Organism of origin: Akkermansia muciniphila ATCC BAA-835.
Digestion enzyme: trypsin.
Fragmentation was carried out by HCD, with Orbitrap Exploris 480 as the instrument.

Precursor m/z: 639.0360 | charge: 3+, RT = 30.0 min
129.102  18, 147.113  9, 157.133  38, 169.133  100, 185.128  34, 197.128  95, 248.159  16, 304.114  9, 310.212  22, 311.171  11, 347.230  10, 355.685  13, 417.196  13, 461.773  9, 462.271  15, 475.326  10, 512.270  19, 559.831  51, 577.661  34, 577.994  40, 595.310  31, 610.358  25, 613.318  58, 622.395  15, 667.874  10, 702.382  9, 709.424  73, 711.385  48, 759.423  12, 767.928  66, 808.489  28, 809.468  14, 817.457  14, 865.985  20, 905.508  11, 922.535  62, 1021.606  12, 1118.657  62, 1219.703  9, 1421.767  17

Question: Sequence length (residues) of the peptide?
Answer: 18 residues.

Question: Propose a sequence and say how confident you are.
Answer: IAPVISDTPVNVSFKVTK - 99%

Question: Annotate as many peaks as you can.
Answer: 129.10 is y1-H2O | 147.11 is y1 | 157.13 is a2 | 169.13 is int PV-CO | 185.13 is b2 | 197.13 is int PV | 248.16 is y2 | 304.11 is int SDT | 310.21 is int PVI | 311.17 is int PVN | 347.23 is y3 | 417.20 is int ISDT | 461.77 is y8²⁺ | 462.27 is int VSFK | 475.33 is y4 | 512.27 is int PVISD | 559.83 is y10²⁺ | 577.66 is y16³⁺ | 577.99 is y16³⁺+i | 610.36 is y11²⁺ | 613.32 is int PVISDT | 622.40 is y5 | 667.87 is y12²⁺ | 702.38 is y13-H2O²⁺ | 709.42 is y6 | 711.39 is y13²⁺ | 759.42 is y14-NH3²⁺ | 767.93 is y14²⁺ | 808.49 is y7 | 817.46 is y15²⁺ | 865.99 is y16²⁺ | 905.51 is y8-NH3 | 922.54 is y8 | 1021.61 is y9 | 1118.66 is y10 | 1219.70 is y11 | 1421.77 is y13